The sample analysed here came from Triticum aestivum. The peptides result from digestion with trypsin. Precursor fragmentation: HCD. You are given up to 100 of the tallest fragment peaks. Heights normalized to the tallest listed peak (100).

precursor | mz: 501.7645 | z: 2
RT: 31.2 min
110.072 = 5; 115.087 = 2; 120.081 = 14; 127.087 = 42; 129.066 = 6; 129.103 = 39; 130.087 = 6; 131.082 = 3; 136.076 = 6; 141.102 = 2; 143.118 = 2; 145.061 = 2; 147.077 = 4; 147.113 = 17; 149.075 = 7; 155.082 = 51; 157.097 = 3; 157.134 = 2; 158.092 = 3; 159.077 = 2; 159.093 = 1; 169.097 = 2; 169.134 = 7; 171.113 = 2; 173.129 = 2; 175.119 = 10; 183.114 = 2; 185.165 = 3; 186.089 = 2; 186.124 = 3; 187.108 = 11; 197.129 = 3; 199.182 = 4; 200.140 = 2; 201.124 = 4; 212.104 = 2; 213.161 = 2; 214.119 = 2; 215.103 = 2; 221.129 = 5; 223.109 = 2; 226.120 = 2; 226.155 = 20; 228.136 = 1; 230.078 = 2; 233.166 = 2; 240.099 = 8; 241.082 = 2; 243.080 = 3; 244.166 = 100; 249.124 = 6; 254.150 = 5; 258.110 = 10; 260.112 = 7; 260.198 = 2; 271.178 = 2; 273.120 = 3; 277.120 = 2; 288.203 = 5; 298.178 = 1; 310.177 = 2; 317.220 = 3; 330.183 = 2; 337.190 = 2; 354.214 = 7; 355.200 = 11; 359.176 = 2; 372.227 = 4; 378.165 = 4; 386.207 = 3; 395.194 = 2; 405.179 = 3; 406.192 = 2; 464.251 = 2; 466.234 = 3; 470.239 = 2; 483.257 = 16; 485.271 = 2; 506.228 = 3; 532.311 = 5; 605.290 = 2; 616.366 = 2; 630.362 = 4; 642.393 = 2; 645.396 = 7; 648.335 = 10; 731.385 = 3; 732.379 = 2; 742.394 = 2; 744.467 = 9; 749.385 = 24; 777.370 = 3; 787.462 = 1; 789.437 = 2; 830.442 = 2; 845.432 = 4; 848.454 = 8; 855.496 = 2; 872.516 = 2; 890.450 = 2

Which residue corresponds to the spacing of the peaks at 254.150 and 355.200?
A difference of 101.050 is observed; it matches threonine (T), residue mass 101.048.

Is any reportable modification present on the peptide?
Negative.

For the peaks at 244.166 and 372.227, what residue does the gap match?
The two peaks differ by 128.061; this matches glutamine (Q), residue mass 128.059.

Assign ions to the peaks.
147.113 (y1 +K) | 244.166 (y2 +P) | 372.227 (y3 +Q) | 648.335 (y5 +FE) | 749.385 (y6 +T) | 848.454 (y7 +V) | 155.082 (b2 +GP) | 254.150 (b3 +V) | 355.200 (b4 +T) | 129.103 (y1-H2O) | 130.087 (y1-NH3) | 354.214 (y3-H2O) | 483.257 (y4-H2O) | 830.442 (y7-H2O) | 464.251 (y8-H2O(2+)) | 337.190 (b4-H2O) | 127.087 (a2) | 226.155 (a3) | 169.134 (int. PV-CO) | 173.129 (int. VT-CO) | 183.114 (int. VT-H2O) | 197.129 (int. PV) | 201.124 (int. VT) | 221.129 (int. TF-CO) | 226.120 (int. QP) | 240.099 (int. EQ-H2O) | 249.124 (int. TF) | 258.110 (int. EQ) | 277.120 (int. FE) | 298.178 (int. PVT) | 378.165 (int. TFE) | 405.179 (int. FEQ) | 506.228 (int. TFEQ) | 120.081 (imm(F))

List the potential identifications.
GPVTFEQPK 99%

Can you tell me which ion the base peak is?
That peak, m/z 244.166, is y2: the last 2 residues (PK), charge 1+.

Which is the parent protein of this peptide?
Ribulose bisphosphate carboxylase/oxygenase activase, chloroplastic (CFC21_052578, A0A9R1G912), residues 369 to 377; number of other genes with the same peptide: 10.